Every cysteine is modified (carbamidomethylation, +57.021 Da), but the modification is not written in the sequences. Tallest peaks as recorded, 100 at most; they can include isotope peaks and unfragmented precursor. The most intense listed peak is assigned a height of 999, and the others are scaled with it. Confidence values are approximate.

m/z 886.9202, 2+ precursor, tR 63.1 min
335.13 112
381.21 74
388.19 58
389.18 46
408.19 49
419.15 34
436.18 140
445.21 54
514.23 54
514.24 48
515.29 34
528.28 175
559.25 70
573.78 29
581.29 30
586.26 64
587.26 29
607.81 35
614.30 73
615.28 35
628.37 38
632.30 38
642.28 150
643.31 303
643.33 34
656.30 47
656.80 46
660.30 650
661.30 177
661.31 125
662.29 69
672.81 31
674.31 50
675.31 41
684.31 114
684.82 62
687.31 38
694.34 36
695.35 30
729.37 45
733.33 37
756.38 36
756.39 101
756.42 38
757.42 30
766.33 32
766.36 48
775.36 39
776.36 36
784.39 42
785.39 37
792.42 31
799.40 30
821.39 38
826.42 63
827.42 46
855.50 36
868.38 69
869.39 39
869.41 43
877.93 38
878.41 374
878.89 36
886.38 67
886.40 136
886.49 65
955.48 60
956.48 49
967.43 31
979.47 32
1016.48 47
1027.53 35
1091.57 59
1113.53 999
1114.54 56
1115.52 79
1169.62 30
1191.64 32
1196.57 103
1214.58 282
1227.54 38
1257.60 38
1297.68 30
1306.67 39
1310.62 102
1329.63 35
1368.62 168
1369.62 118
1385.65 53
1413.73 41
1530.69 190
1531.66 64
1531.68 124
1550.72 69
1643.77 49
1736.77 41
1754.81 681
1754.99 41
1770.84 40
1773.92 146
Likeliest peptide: [Gln->pyro-Glu]-QIYGNTPEMIDFFSK
Probability correct: 0.99
Alternative assignments: n/a
Modifications: cyclisation to pyroglutamate on the N-terminus; Elemental formula: C82H117N17O25S; Mass error: +7.4 ppm; Intensity explained: 57%; Bonds covered: 9 of 14; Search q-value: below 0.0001; Measured neutral mass: 1771.826 Da; Order not shown by the fragments: Q1-Y3, E8-M9, F13-K15
Peak identities: 381.21 = y3, 528.28 = y4, 643.31 = y5, 756.39 = y6, 1016.48 = y8, 1113.53 = y9, 1214.58 = y10, 1385.65 = y12, 388.19 = b3, 445.21 = b4, 559.25 = b5, 660.30 = b6, 869.41 = y7-H2O, 1196.57 = y10-H2O, 1310.62 = y11-H2O, 656.30 = y11-NH3 2+, 1368.62 = y12-NH3, 684.31 = y12-H2O 2+, 1530.69 = y13-H2O, 1531.66 = y13-NH3, 766.33 = y13-NH3 2+, 1643.77 = y14-H2O, 642.28 = b6-H2O, 868.38 = b8-H2O, 1227.54 = b11-H2O, 632.30 = a6, 878.41 = p-NH3 2+, 335.13 = int YGN, 436.18 = int YGNT, 656.80 = y11-NH3 2+ isotope, 661.31 = b6 isotope, 684.82 = y12-H2O 2+ isotope, 869.39 = b8-H2O isotope, 1114.54 = y9 isotope, 1369.62 = y12-NH3 isotope

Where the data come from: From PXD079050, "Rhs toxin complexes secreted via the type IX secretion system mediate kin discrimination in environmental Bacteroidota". Species sampled: Chryseobacterium nematophagum. Enzyme: trypsin. The mass spectrometer was timsTOF HT.